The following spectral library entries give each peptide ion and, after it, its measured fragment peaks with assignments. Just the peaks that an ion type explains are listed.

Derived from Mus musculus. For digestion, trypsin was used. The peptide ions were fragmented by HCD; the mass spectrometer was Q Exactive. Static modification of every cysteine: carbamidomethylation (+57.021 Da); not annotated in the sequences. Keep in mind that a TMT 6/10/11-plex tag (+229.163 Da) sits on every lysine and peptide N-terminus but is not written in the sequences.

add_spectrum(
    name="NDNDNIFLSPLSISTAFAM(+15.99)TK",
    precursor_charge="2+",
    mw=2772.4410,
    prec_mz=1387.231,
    mzs=[120.081,183.149,211.144,230.170,280.166,298.176,316.218,344.213,376.276,459.240,477.324,560.361,573.284,631.398,671.286,688.310,774.357,778.466,785.329,802.353,849.502,887.444,915.438,1037.585,1045.478,1062.505,1175.589,1237.694,1262.614,1447.833,1448.836],
    intensities=[10.4,9.5,8.8,100.0,12.7,9.7,8.2,23.8,63.9,80.3,27.5,37.1,18.1,27.3,6.9,84.9,7.8,17.8,9.8,77.0,10.6,34.3,49.2,20.3,8.7,30.8,16.0,7.4,9.4,8.8,10.5],
    annotation=["imm(F)","int. PL-28","int. PL","tag ion","int. LSP-18","int. LSP","a(1)","b(1)","y(1)","b(2)","y(2)","y(3)-64","b(3)","y(4)-64","b(4)-17","b(4)","a(5)","y(5)-64","b(5)-17","b(5)","y(6)-64","a(6)","b(6)","y(8)-64","b(7)-17","b(7)","b(8)","y(10)-64","b(9)","y(12)-64","y(12)-64 iso1"]
)
Confidence: 0.99

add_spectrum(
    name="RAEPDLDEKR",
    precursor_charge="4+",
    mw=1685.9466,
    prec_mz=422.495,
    mzs=[102.056,175.119,230.170,266.692,293.679,331.213,333.203,399.719,440.282,445.270,513.775],
    intensities=[33.5,51.1,100.0,45.8,24.5,34.6,20.7,86.2,22.0,23.7,31.7],
    annotation=["imm(E)","y(1)","tag ion","y(2)^2","b(3)^2","y(3)^2","b(4)-18^2","b(5)^2","b(2)-17","y(5)^2","b(7)^2"]
)
Confidence: 0.98

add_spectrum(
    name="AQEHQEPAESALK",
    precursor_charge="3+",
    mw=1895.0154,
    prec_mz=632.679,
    mzs=[101.071,110.072,141.102,169.097,230.170,298.139,301.207,348.187,376.275,412.217,429.266,476.737,489.361,530.313,558.308,560.398,647.429,667.372,695.367,776.469,823.426,847.506,944.559,952.469],
    intensities=[19.9,83.6,24.4,28.1,100.0,18.8,16.5,54.1,90.8,67.3,38.3,33.8,52.3,32.5,82.4,30.9,43.9,24.6,50.6,19.4,17.6,14.1,26.9,13.5],
    annotation=["imm(Q)","imm(H)","int. PA-28","int. PA","tag ion","int. EPA","b(1)","b(4)^2","y(1)","b(5)^2","b(2)","b(6)^2","y(2)","a(3)","b(3)","y(3)","y(4)","a(4)","b(4)","y(5)","b(5)","y(6)","y(7)","b(6)"]
)
Confidence: 0.99

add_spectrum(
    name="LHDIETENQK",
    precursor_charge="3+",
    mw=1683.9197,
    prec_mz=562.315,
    mzs=[102.055,110.072,230.170,240.660,244.156,298.174,315.260,343.254,354.715,376.275,419.237,460.755,480.313,487.307,504.334,595.340,601.350,618.377,708.423,837.467],
    intensities=[14.6,24.9,73.7,47.7,6.0,100.0,9.1,28.8,10.8,46.1,10.3,9.3,21.5,15.1,15.6,83.1,6.4,18.4,10.8,8.4],
    annotation=["imm(E)","imm(H)","tag ion","b(2)^2","y(2)-17^2","b(3)^2","a(1)","b(1)","b(4)^2","y(1)","b(5)^2","b(6)-18^2","b(2)","y(2)-17","y(2)","b(3)","y(3)-17","y(3)","b(4)","b(5)"]
)
Confidence: 0.99